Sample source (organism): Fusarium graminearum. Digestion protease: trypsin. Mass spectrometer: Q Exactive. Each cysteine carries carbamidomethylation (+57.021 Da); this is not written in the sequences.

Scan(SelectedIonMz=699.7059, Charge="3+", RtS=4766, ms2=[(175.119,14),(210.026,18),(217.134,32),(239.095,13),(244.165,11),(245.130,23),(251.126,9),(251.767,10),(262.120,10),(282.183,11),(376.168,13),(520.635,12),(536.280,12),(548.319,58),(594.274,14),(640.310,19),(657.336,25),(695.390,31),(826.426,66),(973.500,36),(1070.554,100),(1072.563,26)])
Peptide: GGFNPALVASLPFMFPIYR (0.99)
PTMs: none
Formula: C102H149N23O23S
Share of listed intensity explained: 78%
Cleavages seen: 9 of 18
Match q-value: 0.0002
Species: Gibberella zeae
Measured neutral mass: 2096.096 Da
Ions assigned: 175.119 y1 | 217.134 internal PF-CO | 245.130 internal PF | 262.120 b3 | 282.183 internal PAL | 376.168 b4 | 548.319 y4 | 640.310 b7-NH3 | 657.336 b7 | 695.390 y5 | 826.426 y6 | 973.500 y7 | 1070.554 y8